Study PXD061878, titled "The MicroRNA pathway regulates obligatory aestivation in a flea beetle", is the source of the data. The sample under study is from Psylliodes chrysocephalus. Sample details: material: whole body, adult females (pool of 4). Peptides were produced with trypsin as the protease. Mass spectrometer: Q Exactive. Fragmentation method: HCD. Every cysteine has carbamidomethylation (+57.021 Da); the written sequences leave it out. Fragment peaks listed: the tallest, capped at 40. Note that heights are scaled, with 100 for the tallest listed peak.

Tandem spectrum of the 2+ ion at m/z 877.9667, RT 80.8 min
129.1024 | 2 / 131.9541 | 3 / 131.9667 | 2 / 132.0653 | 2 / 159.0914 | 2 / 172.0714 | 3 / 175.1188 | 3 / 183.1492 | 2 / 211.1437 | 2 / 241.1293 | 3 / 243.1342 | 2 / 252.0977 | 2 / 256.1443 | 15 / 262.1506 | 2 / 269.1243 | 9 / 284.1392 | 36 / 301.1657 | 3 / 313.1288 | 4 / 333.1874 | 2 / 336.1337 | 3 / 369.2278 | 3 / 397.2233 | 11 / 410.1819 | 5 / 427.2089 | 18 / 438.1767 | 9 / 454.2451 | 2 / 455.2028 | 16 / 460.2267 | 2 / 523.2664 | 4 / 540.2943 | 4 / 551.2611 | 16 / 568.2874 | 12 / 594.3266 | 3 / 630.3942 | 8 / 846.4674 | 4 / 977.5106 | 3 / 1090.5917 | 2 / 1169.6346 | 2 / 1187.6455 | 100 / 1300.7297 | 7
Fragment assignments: 1187.65: y11, 284.14: internal PW, 427.21: a4, 551.26: b5-17, 455.20: b4, 256.14: internal PW-28, 568.29: b5, 397.22: internal PWI, 269.12: b3, 438.18: b4-17, 630.39: y6, 1300.73: y12, 846.47: y8, 540.29: a5, 241.13: a3, 175.12: y1, 977.51: y9, 172.07: b2, 594.33: y11(2+), 252.10: b3-17, 159.09: immonium W, 333.19: y3, 211.14: internal IP, 183.15: internal IP-28, 1090.59: y10, 1169.63: y11-18
Peptide candidates: {"GNPWIPLMTDALISAR": 0.98}
Modified residues: none
Molecular formula: C79H127N21O22S
Precursor mass error: +0.2 ppm
Matched intensity: 89%
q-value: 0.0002
Protein match: Glycylpeptide N-tetradecanoyltransferase (PSYICH_LOCUS3245, A0A9P0CL48)
Location: 413-428
Taxon: Psylliodes chrysocephalus
Precursor neutral mass: 1753.919 Da
Stretches of unproven order: G1-N2, T9-D10, A11-I13, S14-A15